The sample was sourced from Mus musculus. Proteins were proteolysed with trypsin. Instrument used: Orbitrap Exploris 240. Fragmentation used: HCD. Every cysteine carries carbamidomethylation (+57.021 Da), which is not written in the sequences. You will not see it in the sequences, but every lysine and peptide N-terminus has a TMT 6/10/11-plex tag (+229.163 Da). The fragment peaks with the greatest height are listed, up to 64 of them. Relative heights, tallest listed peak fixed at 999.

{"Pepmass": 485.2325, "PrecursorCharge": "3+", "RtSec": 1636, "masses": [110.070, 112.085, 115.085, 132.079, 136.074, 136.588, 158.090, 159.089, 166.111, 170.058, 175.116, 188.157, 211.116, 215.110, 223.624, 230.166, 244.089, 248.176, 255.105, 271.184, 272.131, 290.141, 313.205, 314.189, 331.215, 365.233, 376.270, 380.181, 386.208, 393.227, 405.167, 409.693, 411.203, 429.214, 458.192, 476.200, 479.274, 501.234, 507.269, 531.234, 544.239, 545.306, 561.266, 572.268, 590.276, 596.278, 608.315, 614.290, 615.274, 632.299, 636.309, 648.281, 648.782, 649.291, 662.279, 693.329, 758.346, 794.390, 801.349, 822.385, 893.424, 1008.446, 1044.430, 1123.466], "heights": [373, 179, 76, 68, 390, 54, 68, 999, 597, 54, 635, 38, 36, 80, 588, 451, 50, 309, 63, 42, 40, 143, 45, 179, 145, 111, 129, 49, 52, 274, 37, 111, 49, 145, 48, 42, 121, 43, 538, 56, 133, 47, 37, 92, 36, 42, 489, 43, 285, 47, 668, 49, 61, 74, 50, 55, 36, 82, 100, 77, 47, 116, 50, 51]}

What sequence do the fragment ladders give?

From precursor m/z 485.2325 and charge 3+, the neutral mass comes to 1452.676 Da.

y ladder, starting at 19.018 for water plus a proton, read from the C-terminus:
y1 175.116: +156.098 = R
y2 331.215: +156.099 = R
y4 561.266: +230.051 = a gap consistent with D + D
y5 632.299: +71.033 = A
Subtract the last y ion from the whole peptide (MH+): 821.38 = a gap of unknown composition

The b ladder begins at 1.007 (a proton) and is read from the N-terminus:
b1 393.227: +392.220 = Y with the terminal +229.16
b2 507.269: +114.042 = N
b3 636.309: +129.040 = E
b4 822.385: +186.076 = W
b5 893.424: +71.039 = A
b6 1008.446: +115.022 = D
b7 1123.466: +115.020 = D
Taking water and the last b ion from MH+ leaves 312.21 = a gap consistent with R + R

The peptide assignment is YNEWADDRR, for which the calculated mass is 1452.695 Da.

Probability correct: 99%
Fragment annotation: R-NH3 immonium = 112.09, Y immonium = 136.07, y1-NH3+ = 158.09, W immonium = 159.09, y2++ = 166.11, y1+ = 175.12, y3-NH3++ = 215.11, y3++ = 223.62, cleaved tag = 230.17, int(NE) = 244.09, y4-H2O++ = 272.13, y2-H2O+ = 313.21, y2-NH3+ = 314.19, y2+ = 331.22, a1+ = 365.23, b1+ = 393.23, y6++ = 409.69, y3-NH3+ = 429.21, int(ADDR) = 458.19, a2+ = 479.27, b2+ = 507.27, y8++ = 531.23, y4-NH3+ = 544.24, y4+ = 561.27, a3+ = 608.32, y5-H2O+ = 614.29, y5-NH3+ = 615.27, y5+ = 632.30, b3+ = 636.31, a4+ = 794.39, y6-NH3+ = 801.35, b4+ = 822.39, b5+ = 893.42, b6+ = 1008.45, y8-NH3+ = 1044.43, b7+ = 1123.47